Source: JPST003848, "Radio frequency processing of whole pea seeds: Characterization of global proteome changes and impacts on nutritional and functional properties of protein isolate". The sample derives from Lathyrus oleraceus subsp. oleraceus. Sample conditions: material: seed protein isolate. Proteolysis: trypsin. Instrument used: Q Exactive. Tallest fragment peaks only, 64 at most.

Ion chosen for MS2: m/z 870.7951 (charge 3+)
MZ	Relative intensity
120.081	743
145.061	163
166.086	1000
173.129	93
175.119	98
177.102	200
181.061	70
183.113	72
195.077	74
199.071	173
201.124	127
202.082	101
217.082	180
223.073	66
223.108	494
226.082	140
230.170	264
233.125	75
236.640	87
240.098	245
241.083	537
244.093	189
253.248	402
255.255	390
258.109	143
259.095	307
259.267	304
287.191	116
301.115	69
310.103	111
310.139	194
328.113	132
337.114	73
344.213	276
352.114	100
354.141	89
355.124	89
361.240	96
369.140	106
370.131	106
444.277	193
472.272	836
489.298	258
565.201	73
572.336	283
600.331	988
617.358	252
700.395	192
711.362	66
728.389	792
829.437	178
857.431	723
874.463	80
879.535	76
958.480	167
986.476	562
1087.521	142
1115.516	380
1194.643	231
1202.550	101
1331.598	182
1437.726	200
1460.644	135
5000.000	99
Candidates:
  [TMT6plex]-K[TMT6plex]YEAEDQDVSLLLSEQER, good, 90%
Formula: C107[13C]8H186N26[15N]2O40
Calculated monoisotopic mass: 2609.3590 Da
Matched intensity: 11%
Bonds covered: 5 of 17
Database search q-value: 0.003
Protein match: Eukaryotic translation initiation factor 3 subunit B (KIW84_051174, A0A9D4WLU4)
Position in protein: 634-651
Protein's organism: Pisum sativum
Precursor neutral mass: 2609.363 Da
Fragment annotation: 175.119 = y1; 230.170 = cleaved tag; 857.431 = y7-NH3; 874.463 = y7; 879.535 = b3; 1194.643 = b6; 1437.726 = b8